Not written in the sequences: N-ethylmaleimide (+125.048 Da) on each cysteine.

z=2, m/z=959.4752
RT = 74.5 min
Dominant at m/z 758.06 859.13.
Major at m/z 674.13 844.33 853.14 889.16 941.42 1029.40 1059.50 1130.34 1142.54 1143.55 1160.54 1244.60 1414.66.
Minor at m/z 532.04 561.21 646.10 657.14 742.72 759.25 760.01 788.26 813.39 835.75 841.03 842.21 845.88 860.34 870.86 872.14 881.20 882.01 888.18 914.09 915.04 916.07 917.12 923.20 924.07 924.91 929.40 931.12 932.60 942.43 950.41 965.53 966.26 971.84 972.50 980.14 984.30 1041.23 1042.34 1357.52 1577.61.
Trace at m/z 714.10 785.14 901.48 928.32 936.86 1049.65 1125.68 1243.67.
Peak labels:
m/z 532.04: y3
m/z 561.21: b5
m/z 657.14: b6-NH3
m/z 674.13: b6
m/z 758.06: y5
m/z 759.25: y5 iso1
m/z 788.26: b7
m/z 842.21: y6-NH3
m/z 844.33: y14-H2O^2
m/z 853.14: y14^2
m/z 859.13: y6
m/z 889.16: b8
m/z 928.32: b9-H2O
m/z 929.40: b9-NH3
m/z 950.41: precursor-H2O^2
m/z 972.50: y7
m/z 1029.40: y8
m/z 1042.34: b10-NH3
m/z 1059.50: b10
m/z 1130.34: y9
m/z 1142.54: b11-H2O
m/z 1160.54: b11
m/z 1244.60: y10
m/z 1357.52: y11
m/z 1414.66: y12
m/z 1577.61: y13
Ranked matches:
1. LVQYGINTGLTPECER (confident)
Elemental formula: C83H132N22O28S | Theoretical neutral mass: 1916.9302 Da | Error: +2.9 ppm | Intensity explained: 66% | Cleavages seen: 11 of 15 | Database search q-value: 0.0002 | Order taken from the database: L1-V2, P12-E13, C14-R16

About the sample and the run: enzyme=trypsin. The spectra come from Orbitrap Fusion Lumos, and fragmentation was by CID. The fragment scans are low resolution (about ±0.5 m/z).